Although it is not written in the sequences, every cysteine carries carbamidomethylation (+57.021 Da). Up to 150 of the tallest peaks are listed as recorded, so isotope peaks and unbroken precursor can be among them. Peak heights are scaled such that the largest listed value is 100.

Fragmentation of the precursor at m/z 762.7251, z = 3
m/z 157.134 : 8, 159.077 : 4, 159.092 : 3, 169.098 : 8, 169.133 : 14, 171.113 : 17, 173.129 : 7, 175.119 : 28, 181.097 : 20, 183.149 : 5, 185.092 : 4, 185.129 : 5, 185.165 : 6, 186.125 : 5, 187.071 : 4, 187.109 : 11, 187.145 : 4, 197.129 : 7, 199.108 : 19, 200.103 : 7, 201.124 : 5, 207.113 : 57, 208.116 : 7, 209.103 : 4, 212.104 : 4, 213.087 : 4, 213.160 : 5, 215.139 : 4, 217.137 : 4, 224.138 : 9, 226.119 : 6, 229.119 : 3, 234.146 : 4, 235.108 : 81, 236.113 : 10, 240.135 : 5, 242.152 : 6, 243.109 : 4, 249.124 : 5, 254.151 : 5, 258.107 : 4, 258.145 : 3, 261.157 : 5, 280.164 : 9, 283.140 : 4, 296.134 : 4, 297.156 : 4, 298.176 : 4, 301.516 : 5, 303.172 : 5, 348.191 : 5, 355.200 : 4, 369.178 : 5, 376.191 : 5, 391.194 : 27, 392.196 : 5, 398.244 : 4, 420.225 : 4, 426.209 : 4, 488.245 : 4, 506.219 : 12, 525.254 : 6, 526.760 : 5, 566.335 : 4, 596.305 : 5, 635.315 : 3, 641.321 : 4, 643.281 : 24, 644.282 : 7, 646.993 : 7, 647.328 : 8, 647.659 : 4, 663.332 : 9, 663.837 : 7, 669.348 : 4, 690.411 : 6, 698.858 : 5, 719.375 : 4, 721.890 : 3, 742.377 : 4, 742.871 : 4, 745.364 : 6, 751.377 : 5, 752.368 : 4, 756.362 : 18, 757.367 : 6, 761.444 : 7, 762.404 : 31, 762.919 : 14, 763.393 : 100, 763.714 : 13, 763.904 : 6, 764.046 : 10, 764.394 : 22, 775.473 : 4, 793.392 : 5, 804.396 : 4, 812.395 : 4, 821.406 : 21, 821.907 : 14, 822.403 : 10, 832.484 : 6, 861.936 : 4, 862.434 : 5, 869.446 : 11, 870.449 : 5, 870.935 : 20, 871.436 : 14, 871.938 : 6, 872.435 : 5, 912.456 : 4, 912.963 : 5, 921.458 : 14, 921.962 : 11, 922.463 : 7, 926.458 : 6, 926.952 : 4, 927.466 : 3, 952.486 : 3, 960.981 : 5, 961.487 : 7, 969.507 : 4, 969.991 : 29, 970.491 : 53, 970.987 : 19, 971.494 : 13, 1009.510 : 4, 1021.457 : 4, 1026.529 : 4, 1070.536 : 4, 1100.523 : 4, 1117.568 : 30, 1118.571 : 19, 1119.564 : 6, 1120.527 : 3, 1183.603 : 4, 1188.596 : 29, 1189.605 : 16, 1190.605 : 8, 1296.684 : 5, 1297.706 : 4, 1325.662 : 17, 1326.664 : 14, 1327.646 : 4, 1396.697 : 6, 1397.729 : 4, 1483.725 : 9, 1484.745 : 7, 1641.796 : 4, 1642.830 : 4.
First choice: YAIPTVGTSAHAFTLLHDSER - 0.99
Modifications: none | Chemical formula: C102H156N28O32 | Monoisotopic mass: 2285.1440 Da | Error: +4.1 ppm | Matched intensity: 62% | Cleavages seen: 17 of 20 | Measured neutral mass: 2285.153 Da | Order taken from the database: Y1-A2, G7-T8, S19-E20
Ion assignments:
m/z 235.108: b2
m/z 207.113: a2
m/z 970.491: y8
m/z 1117.568: y9
m/z 1188.596: y10
m/z 969.991: y18++
m/z 175.119: y1
m/z 391.194: y3
m/z 643.281: y5
m/z 821.406: y15++
m/z 870.935: y16++
m/z 181.097: PT-H2O internal
m/z 1118.571: y9 M+1
m/z 199.108: PT internal
m/z 756.362: y6
m/z 1325.662: y11
m/z 171.113: PT-CO internal
m/z 1189.605: y10 M+1
m/z 921.458: y17++
m/z 821.907: y15++ M+1
m/z 871.436: y16++ M+1
m/z 1326.664: y11 M+1
m/z 971.494: y8 M+1
m/z 506.219: y4
m/z 869.446: y7
m/z 921.962: y17++ M+1
m/z 236.113: b2 M+1
m/z 822.403: y15++ M+2
m/z 280.164: PTV-H2O internal
m/z 1483.725: y13
m/z 663.332: y11++
m/z 647.328: y18+++ M+1
m/z 1190.605: y10 M+2
m/z 157.134: AI-CO internal
m/z 173.129: TV-CO internal
m/z 208.116: a2 M+1
m/z 663.837: y11++ M+1
m/z 646.993: y18+++
m/z 922.463: y17++ M+2
m/z 644.282: y5 M+1
m/z 961.487: y18-H2O++ M+1
m/z 197.129: TL-H2O internal
m/z 1396.697: y12
m/z 871.938: y16++ M+2
m/z 757.367: y6 M+1
m/z 348.191: b3
m/z 960.981: y18-H2O++
m/z 872.435: y16++ M+3
m/z 185.129: AI internal
m/z 240.135: TVG-H2O internal
m/z 201.124: TV internal
m/z 392.196: y3 M+1
m/z 870.449: y7 M+1
m/z 698.858: y12++
m/z 249.124: FT internal
m/z 862.434: y16-NH3++
m/z 912.963: y17-H2O++ M+1
m/z 742.377: y13++
m/z 912.456: y17-H2O++
m/z 298.176: PTV internal
m/z 209.103: AH internal
m/z 215.139: TL internal
m/z 355.200: PTVG internal
m/z 1100.523: y9-NH3
m/z 647.659: y18+++ M+2
m/z 861.936: y16-H2O++
m/z 1026.529: y19++
m/z 187.145: TL-CO internal
m/z 159.077: GT internal
m/z 812.395: y15-H2O++
m/z 1641.796: y15
m/z 296.134: SAH internal
m/z 952.486: y8-H2O
m/z 258.145: TVG internal

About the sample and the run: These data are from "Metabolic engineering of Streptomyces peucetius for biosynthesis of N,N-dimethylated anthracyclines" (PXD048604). The analysed material came from Streptomyces peucetius subsp. caesius. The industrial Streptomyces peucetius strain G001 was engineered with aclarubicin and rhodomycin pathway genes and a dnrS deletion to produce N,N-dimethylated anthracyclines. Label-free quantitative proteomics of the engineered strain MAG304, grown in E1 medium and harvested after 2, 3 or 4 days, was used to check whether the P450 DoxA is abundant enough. The proteins were cleaved with trypsin. Instrument and fragmentation method: Q Exactive HF, HCD.